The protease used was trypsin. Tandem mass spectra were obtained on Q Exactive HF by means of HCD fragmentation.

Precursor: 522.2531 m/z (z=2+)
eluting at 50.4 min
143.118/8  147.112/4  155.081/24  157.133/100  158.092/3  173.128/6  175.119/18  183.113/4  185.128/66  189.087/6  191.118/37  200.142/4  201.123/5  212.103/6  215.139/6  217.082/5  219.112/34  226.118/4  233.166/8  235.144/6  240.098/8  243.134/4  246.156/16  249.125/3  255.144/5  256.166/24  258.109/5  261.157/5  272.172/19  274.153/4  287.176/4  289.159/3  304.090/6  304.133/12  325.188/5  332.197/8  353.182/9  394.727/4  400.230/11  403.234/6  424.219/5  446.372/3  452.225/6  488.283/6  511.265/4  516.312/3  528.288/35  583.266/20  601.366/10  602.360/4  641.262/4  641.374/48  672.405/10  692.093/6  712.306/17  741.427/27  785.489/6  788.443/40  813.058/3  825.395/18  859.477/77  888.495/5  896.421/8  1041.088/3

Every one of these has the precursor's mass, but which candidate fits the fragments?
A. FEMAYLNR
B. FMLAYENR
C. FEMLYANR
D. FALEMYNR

D fits best. Matched b and y fragment ions: 3 for A, 3 for B, 3 for C and 9 for D.

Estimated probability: 99%
Peak labels: y1-NH3 158.092 | y1 175.119 | a2 191.118 | b2 219.112 | y2 289.159 | b3 332.197 | y3 452.225 | y4 583.266 | y5 712.306 | y6 825.395 | y7 896.421
Probably mixed in: AIAFLQQPR, charge 2, m/z 522.30; its peaks: b2 185.128 | b3 256.166 | y2 272.172 | y3 400.230 | b4 403.234 | y4 528.288 | y5 641.374 | y6 788.443 | y7 859.477